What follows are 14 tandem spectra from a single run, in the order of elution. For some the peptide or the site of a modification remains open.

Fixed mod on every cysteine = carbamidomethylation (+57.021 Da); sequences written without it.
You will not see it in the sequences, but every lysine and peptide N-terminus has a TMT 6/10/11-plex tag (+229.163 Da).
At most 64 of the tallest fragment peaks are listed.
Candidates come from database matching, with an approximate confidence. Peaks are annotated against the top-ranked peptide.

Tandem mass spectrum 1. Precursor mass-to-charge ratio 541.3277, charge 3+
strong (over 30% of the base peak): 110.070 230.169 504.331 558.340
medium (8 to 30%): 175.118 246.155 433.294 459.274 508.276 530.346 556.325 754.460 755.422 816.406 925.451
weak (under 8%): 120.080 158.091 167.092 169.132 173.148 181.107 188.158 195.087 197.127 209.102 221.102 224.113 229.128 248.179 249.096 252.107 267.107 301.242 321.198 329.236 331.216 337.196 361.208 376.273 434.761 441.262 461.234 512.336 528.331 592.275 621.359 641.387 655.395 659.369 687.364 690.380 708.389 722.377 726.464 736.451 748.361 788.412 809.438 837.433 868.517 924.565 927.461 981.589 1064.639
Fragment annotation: no ion series assigned
Ranking: not identified

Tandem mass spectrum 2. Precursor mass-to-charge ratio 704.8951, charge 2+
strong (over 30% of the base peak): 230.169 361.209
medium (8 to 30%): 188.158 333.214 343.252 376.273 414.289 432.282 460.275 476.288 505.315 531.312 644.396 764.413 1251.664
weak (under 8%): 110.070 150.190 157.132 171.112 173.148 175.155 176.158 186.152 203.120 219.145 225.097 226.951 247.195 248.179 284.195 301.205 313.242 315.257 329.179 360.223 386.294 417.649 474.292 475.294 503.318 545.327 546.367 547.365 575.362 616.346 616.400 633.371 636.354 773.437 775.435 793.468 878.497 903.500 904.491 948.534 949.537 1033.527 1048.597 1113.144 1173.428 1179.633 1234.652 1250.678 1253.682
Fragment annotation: 376.273 = y1, 505.315 = y2, 633.371 = y3, 764.413 = y4, 948.534 = y6, 361.209 = b1, 460.275 = b2, 531.312 = b3, 644.396 = b4, 775.435 = b5, 903.500 = b6, 616.346 = y3-17, 333.214 = a1, 432.282 = a2, 503.318 = a3, 616.400 = a4, 284.195 = VAL internal, 230.169 = whole tag, 949.537 = y6 iso1
Ranking:
- MVALMQEK as its M+1 isotope - 80%
- MVALMQ(deam)EK - 5%
Either deamidation, or the instrument picked a heavier isotope.

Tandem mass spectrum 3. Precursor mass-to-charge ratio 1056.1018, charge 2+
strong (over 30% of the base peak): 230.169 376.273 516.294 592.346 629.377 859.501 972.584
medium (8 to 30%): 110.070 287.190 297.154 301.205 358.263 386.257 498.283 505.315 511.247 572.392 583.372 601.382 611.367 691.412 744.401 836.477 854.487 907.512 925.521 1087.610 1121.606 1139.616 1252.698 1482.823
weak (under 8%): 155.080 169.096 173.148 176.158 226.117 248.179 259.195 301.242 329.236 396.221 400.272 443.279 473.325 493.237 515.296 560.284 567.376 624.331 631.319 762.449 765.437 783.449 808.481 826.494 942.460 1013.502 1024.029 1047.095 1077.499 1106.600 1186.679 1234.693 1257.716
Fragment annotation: no ion series assigned
Ranking: no reliable match

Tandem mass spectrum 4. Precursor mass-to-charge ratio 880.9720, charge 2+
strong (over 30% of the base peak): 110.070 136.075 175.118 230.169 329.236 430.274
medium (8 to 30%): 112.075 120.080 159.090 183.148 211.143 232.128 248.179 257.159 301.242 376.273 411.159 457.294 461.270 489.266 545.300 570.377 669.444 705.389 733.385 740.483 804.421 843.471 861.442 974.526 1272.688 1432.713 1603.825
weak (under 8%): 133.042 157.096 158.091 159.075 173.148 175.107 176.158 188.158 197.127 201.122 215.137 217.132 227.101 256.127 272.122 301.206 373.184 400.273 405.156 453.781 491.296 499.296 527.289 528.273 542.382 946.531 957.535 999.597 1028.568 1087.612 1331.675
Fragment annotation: 175.118 = y1, 430.274 = y4, 545.300 = y5, 957.535 = y9, 1028.568 = y10, 1272.688 = y12, 1432.713 = y13, 329.236 = b1, 489.266 = b2, 733.385 = b4, 804.421 = b5, 861.442 = b6, 974.526 = b7, 1087.612 = b8, 1331.675 = b10, 158.091 = y1-17, 257.159 = y2-17, 528.273 = y5-17, 301.242 = a1, 461.270 = a2, 705.389 = a4, 946.531 = a7, 157.096 = GV internal, 272.122 = N(deam)GV internal, 373.184 = PFAG internal, 405.156 = CPF internal, 120.080 = imm(F), 133.042 = imm(C(cam)), 230.169 = whole tag
Ranking:
- VCPFAGILEN(deam)GVVR - 99%

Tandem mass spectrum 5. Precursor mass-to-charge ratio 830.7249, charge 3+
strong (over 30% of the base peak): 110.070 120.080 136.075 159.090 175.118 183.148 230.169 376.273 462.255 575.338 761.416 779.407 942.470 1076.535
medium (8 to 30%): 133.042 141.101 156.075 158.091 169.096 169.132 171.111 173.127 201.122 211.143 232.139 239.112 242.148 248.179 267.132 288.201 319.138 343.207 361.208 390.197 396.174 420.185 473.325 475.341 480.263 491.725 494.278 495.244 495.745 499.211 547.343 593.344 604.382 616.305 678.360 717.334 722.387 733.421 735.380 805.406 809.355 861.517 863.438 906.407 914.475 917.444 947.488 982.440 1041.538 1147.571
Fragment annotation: 319.138 = y2, 420.185 = y3, 616.305 = y5, 361.208 = b1, 462.255 = b2, 575.338 = b3, 761.416 = b4, 947.488 = b5, 1076.535 = b6, 1147.571 = b7, 547.343 = a3, 733.421 = a4, 110.070 = imm(H), 133.042 = imm(C(cam)), 136.075 = imm(Y), 159.090 = imm(W), 230.169 = whole tag
Ranking:
- MTLWWEAPLNDGCAPVTHY - 99%

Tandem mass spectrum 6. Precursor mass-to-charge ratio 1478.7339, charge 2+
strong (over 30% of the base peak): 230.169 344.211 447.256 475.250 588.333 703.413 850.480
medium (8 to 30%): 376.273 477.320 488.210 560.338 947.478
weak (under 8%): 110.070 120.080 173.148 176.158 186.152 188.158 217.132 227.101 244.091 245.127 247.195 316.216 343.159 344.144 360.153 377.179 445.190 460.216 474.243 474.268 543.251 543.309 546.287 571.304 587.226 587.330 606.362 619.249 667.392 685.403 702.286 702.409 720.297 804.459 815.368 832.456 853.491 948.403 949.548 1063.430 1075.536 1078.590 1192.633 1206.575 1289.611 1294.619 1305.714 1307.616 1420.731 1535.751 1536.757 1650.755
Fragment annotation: 376.273 = y1, 477.320 = y2, 606.362 = y3, 703.413 = y4, 850.480 = y5, 949.548 = y6, 1078.590 = y7, 1192.633 = y8, 1305.714 = y9, 344.211 = b1, 475.250 = b2, 588.333 = b3, 832.456 = b5, 947.478 = b6, 1075.536 = b7, 1206.575 = b8, 1307.616 = b9, 1650.755 = b12, 685.403 = y4-18, 571.304 = b3-17, 1289.611 = b9-18, 316.216 = a1, 447.256 = a2, 560.338 = a3, 804.459 = a5, 217.132 = PF-28 internal, 227.101 = PE internal, 244.091 = DQ internal, 245.127 = PF internal, 343.159 = DLN internal, 344.144 = IDD internal, 360.153 = PFD internal, 445.190 = TIDD internal, 488.210 = PFDQ internal, 619.249 = PFDQM internal, 720.297 = PFDQMT internal, 120.080 = imm(F), 230.169 = whole tag
Ranking:
- NMIPFDQMTIDDLNEVFPETK as its M+1 isotope - 99%

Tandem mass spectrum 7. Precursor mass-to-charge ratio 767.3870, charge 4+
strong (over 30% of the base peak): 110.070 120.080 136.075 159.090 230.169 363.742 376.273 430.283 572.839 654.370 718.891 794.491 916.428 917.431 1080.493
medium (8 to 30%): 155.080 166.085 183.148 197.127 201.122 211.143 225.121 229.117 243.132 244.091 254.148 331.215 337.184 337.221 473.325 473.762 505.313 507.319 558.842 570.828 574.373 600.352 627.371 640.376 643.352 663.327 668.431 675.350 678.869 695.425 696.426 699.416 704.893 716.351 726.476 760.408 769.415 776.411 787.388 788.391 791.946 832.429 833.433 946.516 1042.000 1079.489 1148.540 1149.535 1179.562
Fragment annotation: 166.085 = y1, 699.416 = y6, 507.319 = b5^2, 572.839 = b6^2, 654.370 = b7^2, 718.891 = b8^2, 769.415 = b9^2, 1042.000 = b13^2, 760.408 = b9-18^2, 110.070 = imm(H), 120.080 = imm(F), 136.075 = imm(Y), 159.090 = imm(W), 230.169 = whole tag
Ranking:
- LKPESMYETWEDDLDGIHIVAF - 75%

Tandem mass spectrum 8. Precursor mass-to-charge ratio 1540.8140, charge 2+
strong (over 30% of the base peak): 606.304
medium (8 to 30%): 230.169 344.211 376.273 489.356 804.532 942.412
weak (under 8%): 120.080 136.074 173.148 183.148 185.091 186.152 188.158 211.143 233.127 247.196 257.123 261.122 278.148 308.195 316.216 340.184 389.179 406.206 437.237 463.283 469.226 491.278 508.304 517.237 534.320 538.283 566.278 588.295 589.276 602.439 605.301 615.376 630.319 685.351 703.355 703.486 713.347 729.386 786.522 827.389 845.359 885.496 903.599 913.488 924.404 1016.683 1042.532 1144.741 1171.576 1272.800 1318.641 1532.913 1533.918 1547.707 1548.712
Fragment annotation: 376.273 = y1, 489.356 = y2, 602.439 = y3, 703.486 = y4, 804.532 = y5, 903.599 = y6, 1016.683 = y7, 1144.741 = y8, 1272.800 = y9, 1532.913 = y11, 344.211 = b1, 491.278 = b2, 606.304 = b3, 703.355 = b4, 913.488 = b6, 1042.532 = b7, 1171.576 = b8, 1318.641 = b9, 1547.707 = b11, 786.522 = y5-18, 588.295 = b3-18, 589.276 = b3-17, 685.351 = b4-18, 316.216 = a1, 463.283 = a2, 885.496 = a6, 183.148 = PI-28 internal, 211.143 = PI internal, 233.127 = PY-28 internal, 257.123 = QQ internal, 261.122 = PY internal, 308.195 = PPI internal, 340.184 = PIE internal, 389.179 = PYQ internal, 437.237 = PPIE internal, 469.226 = PIEE internal, 517.237 = PYQQ internal, 566.278 = PPIEE internal, 630.319 = PYQQL internal, 713.347 = PPIEEF internal, 729.386 = PYQQLV internal, 120.080 = imm(F), 136.074 = imm(Y), 230.169 = whole tag, 1533.918 = y11 iso1, 1548.712 = b11 iso1
Ranking:
- NFDPPIEEFNDPYQQLVTTLIK as its M+1 isotope - 99%

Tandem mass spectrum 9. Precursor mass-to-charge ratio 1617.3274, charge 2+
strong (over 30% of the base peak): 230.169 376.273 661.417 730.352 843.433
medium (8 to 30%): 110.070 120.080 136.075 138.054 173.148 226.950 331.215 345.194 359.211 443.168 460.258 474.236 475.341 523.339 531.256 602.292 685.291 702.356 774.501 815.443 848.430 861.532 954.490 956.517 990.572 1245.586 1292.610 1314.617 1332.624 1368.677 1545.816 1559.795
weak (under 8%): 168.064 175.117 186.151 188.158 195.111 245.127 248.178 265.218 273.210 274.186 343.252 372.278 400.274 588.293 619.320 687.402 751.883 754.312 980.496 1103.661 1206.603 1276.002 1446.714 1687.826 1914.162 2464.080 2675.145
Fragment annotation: 376.273 = y1, 475.341 = y2, 661.417 = y3, 774.501 = y4, 861.532 = y5, 990.572 = y6, 1103.661 = y7, 1545.816 = y11, 345.194 = b1, 474.236 = b2, 531.256 = b3, 602.292 = b4, 730.352 = b5, 843.433 = b6, 956.517 = b7, 1245.586 = b9, 1332.624 = b10, 1687.826 = b13, 1314.617 = b10-18, 702.356 = a5, 815.443 = a6, 443.168 = PGCQ internal, 685.291 = PGCQLE internal, 230.169 = whole tag
Ranking:
- DEGAQLLCESLLEPGCQLESLWVK as its M+1 isotope - 99%

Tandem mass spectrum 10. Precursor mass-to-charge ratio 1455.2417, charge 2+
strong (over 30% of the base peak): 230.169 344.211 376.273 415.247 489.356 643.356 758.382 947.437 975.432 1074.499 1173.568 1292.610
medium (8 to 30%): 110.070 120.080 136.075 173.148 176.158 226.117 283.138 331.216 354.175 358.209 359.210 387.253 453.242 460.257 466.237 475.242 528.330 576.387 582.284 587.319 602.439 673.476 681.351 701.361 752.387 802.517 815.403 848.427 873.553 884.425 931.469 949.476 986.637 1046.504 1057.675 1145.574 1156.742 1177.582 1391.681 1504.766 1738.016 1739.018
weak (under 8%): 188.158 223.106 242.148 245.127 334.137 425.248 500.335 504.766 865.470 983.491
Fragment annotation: 376.273 = y1, 489.356 = y2, 576.387 = y3, 359.210 = b1, 587.319 = b3, 331.216 = a1, 230.169 = whole tag
Ranking:
- ELDLSNN(deam)CMGDTGVLQLLESLK as its M+1 isotope - 15%
- ELDLSN(deam)NCMGDTGVLQLLESLK as its M+1 isotope - 10%
- ELDLSNNCMGDTGVLQ(deam)LLESLK as its M+1 isotope - 5%

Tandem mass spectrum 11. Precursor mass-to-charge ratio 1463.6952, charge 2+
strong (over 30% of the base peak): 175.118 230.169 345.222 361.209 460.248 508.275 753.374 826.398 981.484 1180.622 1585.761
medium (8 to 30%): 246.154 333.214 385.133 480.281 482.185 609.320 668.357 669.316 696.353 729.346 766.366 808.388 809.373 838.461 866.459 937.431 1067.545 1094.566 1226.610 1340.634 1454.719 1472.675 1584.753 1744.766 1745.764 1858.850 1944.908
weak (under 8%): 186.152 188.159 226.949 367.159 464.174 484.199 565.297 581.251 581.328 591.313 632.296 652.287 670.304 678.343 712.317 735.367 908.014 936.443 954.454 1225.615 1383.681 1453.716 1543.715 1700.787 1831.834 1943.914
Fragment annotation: 175.118 = y1, 246.154 = y2, 345.222 = y3, 460.248 = y4, 632.296 = y6, 729.346 = y7, 826.398 = y8, 954.454 = y9, 1067.545 = y10, 1180.622 = y11, 1453.716 = y14, 1584.753 = y15, 1943.914 = y18, 361.209 = b1, 508.275 = b2, 609.320 = b3, 696.353 = b4, 753.374 = b5, 866.459 = b6, 981.484 = b7, 1094.566 = b8, 1225.615 = b9, 1340.634 = b10, 1744.766 = b14, 712.317 = y7-17, 808.388 = y8-18, 809.373 = y8-17, 936.443 = y9-18, 937.431 = y9-17, 591.313 = b3-18, 678.343 = b4-18, 735.367 = b5-18, 333.214 = a1, 480.281 = a2, 581.328 = a3, 668.357 = a4, 838.461 = a6, 367.159 = PPGD internal, 385.133 = PGDD internal, 482.185 = PPGDD internal, 484.199 = PGDDV internal, 581.251 = PPGDDV internal, 230.169 = whole tag, 1226.610 = b9 iso1, 1454.719 = y14 iso1, 1585.761 = y15 iso1, 1745.764 = b14 iso1, 1944.908 = y18 iso1
Ranking:
- MFTSGIDLMDMASDILQPPGDDVAR as its M+2 isotope - 99%

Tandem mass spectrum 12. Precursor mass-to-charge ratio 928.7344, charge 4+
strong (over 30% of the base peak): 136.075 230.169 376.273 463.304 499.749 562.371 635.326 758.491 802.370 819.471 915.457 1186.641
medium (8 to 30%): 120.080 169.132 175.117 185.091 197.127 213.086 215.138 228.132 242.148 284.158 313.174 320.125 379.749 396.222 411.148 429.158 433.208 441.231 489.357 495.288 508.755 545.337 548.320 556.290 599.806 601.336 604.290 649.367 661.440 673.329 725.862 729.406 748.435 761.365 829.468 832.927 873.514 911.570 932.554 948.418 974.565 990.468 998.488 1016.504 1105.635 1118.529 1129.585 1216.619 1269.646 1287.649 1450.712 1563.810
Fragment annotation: 376.273 = y1, 463.304 = y2, 562.371 = y3, 661.440 = y4, 758.491 = y5, 379.749 = y5^2, 873.514 = y6, 974.565 = y7, 1186.641 = y9, 673.329 = b5, 802.370 = b6, 915.457 = b7, 1016.504 = b8, 1129.585 = b9, 1216.619 = b10, 1287.649 = b11, 1450.712 = b12, 1563.810 = b13, 998.488 = b8-18, 1269.646 = b11-18, 169.132 = PV-28 internal, 185.091 = PD-28 internal, 197.127 = PV internal, 213.086 = PD internal, 215.138 = IT internal, 320.125 = TM(ox)A internal, 429.158 = PDTD internal, 433.208 = ITM(ox)A internal, 136.075 = imm(Y), 230.169 = whole tag
Ranking:
- GGVDDEITLSAYITM(ox)ALLESSLPDTDPVVSK as its M+1 isotope - 95%

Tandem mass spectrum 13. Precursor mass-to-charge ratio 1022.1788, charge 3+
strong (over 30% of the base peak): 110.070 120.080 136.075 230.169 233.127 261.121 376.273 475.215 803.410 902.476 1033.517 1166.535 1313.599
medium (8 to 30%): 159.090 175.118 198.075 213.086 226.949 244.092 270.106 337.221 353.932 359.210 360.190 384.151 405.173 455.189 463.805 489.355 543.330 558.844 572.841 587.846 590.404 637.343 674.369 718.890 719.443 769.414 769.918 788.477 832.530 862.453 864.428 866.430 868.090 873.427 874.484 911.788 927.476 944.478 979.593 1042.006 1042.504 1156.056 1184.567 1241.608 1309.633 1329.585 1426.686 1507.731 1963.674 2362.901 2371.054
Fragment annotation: 175.118 = y1, 866.430 = y8, 1166.535 = y11, 1313.599 = y12, 1426.686 = y13, 359.210 = b1, 543.330 = b3, 674.369 = b4, 803.410 = b5, 902.476 = b6, 1033.517 = b7, 1309.633 = b9, 874.484 = a6, 120.080 = imm(F), 136.075 = imm(Y), 230.169 = whole tag
Ranking:
- EALMEVMP(ox)YVDILFGNETEAATFAR as its M+2 isotope - 90%

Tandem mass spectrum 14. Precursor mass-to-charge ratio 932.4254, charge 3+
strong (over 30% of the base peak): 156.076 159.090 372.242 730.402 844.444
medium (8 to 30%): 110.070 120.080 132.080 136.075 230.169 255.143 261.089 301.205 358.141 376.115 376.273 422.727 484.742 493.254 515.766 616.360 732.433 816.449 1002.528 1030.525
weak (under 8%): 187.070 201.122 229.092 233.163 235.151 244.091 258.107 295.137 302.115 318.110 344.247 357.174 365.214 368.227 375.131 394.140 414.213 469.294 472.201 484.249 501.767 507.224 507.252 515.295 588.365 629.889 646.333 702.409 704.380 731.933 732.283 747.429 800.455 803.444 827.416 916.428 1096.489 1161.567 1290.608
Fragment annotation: 156.076 = y1, 255.143 = y2, 368.227 = y3, 515.295 = y4, 646.333 = y5, 301.205 = b1, 372.242 = b2, 469.294 = b3, 616.360 = b4, 730.402 = b5, 844.444 = b6, 1030.525 = b7, 1161.567 = b8, 1290.608 = b9, 827.416 = b6-17, 344.247 = a2, 588.365 = a4, 702.409 = a5, 816.449 = a6, 1002.528 = a7, 187.070 = EG internal, 229.092 = NN internal, 244.091 = QD internal, 258.107 = EGA internal, 261.089 = ME internal, 318.110 = MEG internal, 357.174 = DLQ internal, 375.131 = QDM internal, 376.115 = MED internal, 394.140 = DMF internal, 472.201 = DLQD internal, 507.224 = DMFI internal, 110.070 = imm(H), 120.080 = imm(F), 159.090 = imm(W), 230.169 = whole tag
Ranking:
- AAPFNNWMEGAMEDLQDMFIVH - 99%

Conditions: The peptides result from digestion with trypsin. The method of fragmentation was HCD.